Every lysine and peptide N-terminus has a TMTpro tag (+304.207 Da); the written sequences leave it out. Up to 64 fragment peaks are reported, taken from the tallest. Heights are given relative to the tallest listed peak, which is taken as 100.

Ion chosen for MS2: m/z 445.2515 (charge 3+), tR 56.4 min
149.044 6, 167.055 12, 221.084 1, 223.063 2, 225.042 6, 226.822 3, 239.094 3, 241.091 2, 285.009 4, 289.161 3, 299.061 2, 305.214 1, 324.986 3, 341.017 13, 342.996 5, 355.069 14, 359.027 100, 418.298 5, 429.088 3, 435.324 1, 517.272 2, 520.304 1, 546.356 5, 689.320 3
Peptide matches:
#1 LQVGDLDNR, 90%
Modified residues: only the fixed ones
Elemental formula: C50[13C]7H97N15[15N]2O19
Explained intensity: 10%
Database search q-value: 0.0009
Neutral mass: 1332.733 Da
Residues the ladder does not order: G4-D5, L6-D7, N8-R9
Marked peaks:
149.044 6 ?, 167.055 12 ?, 221.084 1 ?, 223.063 2 ?, 225.042 6 ?, 226.822 3 ?, 239.094 3 ?, 241.091 2 ?, 285.009 4 ?, 289.161 3 y2, 299.061 2 ?, 305.214 1 intact tag, 324.986 3 ?, 341.017 13 ?, 342.996 5 ?, 355.069 14 ?, 359.027 100 ?, 418.298 5 b1, 429.088 3 ?, 435.324 1 ?, 517.272 2 y4, 520.304 1 ?, 546.356 5 b2, 689.320 3 y6

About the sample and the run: The protease here was trypsin. Data were collected on Orbitrap Fusion Lumos.